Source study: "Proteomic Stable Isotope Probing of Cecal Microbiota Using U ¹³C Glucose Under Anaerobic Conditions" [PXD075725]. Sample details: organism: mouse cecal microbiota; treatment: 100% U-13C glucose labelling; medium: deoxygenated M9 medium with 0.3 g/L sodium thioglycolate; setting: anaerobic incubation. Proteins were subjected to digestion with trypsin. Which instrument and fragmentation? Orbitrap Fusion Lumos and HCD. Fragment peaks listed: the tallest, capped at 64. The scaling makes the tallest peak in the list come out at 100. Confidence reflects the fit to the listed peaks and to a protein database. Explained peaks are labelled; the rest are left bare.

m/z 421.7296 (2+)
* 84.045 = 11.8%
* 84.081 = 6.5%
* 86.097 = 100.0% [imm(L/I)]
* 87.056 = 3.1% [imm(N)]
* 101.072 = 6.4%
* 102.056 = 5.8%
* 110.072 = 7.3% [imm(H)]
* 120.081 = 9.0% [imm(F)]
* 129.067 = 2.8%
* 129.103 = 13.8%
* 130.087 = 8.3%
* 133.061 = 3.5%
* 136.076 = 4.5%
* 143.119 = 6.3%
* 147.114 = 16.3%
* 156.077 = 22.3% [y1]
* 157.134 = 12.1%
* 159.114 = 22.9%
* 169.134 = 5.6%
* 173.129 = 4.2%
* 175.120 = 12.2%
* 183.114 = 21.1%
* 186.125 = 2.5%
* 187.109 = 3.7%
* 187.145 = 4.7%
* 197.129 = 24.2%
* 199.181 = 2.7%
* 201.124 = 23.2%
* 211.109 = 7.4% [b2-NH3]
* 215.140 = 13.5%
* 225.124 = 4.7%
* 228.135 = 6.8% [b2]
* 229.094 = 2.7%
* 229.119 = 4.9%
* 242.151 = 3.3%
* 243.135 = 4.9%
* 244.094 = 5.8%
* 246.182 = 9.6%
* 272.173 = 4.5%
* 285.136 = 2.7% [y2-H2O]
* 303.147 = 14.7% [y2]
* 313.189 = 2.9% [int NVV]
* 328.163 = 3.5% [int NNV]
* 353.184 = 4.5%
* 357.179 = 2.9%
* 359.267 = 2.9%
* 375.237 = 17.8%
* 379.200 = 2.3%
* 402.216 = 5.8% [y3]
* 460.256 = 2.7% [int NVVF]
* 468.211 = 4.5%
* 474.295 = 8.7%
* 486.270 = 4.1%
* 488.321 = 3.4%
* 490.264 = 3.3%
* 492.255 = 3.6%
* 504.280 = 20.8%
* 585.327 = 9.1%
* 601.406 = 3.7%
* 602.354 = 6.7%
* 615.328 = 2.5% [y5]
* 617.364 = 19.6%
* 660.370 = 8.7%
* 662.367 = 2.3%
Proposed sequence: LNNVVFH, 30%
Precursor neutral mass: 841.445 Da